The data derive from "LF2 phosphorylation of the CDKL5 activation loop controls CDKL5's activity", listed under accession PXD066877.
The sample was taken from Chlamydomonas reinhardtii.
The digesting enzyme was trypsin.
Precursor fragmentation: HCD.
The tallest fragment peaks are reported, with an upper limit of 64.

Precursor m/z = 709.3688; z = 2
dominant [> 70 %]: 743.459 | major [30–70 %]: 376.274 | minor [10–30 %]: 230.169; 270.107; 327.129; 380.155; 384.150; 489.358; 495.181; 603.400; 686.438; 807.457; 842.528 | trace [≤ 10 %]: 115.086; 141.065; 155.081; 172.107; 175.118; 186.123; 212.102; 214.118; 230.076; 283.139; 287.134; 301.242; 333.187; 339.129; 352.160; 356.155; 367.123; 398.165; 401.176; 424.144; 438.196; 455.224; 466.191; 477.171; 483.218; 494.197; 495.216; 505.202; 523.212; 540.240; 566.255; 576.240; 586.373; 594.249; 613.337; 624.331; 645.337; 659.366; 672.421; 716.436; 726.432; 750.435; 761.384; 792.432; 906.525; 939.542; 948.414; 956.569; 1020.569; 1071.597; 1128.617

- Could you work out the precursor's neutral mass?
  Using (m/z − 1.00728) × 2, the mass is 1416.723 Da.

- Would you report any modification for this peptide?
  Yes, it carries oxidation on M9 and a TMT 6/10/11-plex tag on K12.

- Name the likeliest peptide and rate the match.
  1. AGPGDNVGM[Oxidation]NIK[TMT6plex]: almost certain

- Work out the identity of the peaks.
  212.10 (int GPG), 230.17 (intact tag), 270.11 (int PGD), 283.14 (b4), 327.13 (int GPGD), 376.27 (y1), 380.16 (b5-H2O), 384.15 (int PGDN), 398.17 (b5), 483.22 (int PGDNV), 489.36 (y2), 494.20 (b6-H2O), 495.18 (b6-NH3), 540.24 (int PGDNVG), 586.37 (y3-NH3), 594.25 (b7-NH3), 603.40 (y3), 613.34 (y10-CH4SO++), 645.34 (y10++), 686.44 (y4-CH4SO), 743.46 (y5-CH4SO), 750.44 (y4), 807.46 (y5), 842.53 (y6-CH4SO), 906.53 (y6), 956.57 (y7-CH4SO), 1020.57 (y7), 1071.60 (y8-CH4SO), 1128.62 (y9-CH4SO)

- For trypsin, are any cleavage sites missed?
  No site was missed.

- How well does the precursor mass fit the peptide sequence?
  The m/z calculates to 709.3690, so the error is -0.3 ppm.

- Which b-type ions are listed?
  b4 and b5.